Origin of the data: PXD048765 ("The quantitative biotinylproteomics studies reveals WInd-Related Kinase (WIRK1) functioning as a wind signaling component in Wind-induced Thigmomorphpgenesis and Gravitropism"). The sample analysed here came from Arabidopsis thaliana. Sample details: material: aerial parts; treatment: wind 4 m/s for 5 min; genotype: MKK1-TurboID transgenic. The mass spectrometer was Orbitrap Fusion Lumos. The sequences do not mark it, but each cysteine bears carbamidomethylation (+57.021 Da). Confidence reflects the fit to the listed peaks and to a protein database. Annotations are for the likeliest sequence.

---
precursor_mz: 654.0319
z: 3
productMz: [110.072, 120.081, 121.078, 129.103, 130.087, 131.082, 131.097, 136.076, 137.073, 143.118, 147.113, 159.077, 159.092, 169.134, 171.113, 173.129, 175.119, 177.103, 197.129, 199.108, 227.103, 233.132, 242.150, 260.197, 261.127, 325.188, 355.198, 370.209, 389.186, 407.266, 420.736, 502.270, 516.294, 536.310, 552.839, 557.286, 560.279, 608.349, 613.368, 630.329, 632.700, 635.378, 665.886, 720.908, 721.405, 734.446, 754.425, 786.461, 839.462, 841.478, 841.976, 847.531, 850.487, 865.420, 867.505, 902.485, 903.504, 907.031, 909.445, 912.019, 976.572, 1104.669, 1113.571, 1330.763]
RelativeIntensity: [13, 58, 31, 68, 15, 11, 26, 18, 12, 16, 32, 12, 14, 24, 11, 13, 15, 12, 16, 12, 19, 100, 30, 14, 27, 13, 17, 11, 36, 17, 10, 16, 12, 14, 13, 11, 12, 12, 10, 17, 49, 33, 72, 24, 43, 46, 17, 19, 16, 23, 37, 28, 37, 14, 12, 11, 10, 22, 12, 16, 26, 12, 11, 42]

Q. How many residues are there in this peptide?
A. Residue count: 16.

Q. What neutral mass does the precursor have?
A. 1959.074 Da; that is (m/z − 1.00728) times 3.

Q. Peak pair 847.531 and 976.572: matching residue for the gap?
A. Peak-to-peak difference 129.041; matches glutamate (E), residue mass 129.043.

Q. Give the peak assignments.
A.
y1+: 147.11
y2+: 260.20
y3+: 407.27
y4+: 536.31
y5+: 635.38
y6+: 734.45
y7+: 847.53
y8+: 976.57
y9+: 1104.67
y9++: 552.84
y11+: 1330.76
y11++: 665.89
y13++: 786.46
y14++: 850.49
y15++: 907.03
b2+: 261.13
b3+: 389.19
b4+: 502.27
b5+: 630.33
b9+: 1113.57
b9++: 557.29
y1-H2O+: 129.10
y1-NH3+: 130.09
y10-H2O++: 608.35
y12-H2O++: 720.91
y12-NH3++: 721.41
y14-H2O++: 841.48
b2-CH4SO+: 197.13
b3-CH4SO+: 325.19
a2+: 233.13
parent-CH4SO+++: 632.70
int(PE-CO): 199.11
int(PE): 227.10
int(LQ): 242.15
int(PEK): 355.20
int(QIQ): 370.21
imm(F): 120.08
y14-H2O++ iso1: 841.98

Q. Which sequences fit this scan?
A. M[+15.9949]LQIQPEKEIVVEFIK
Reliability: 0.99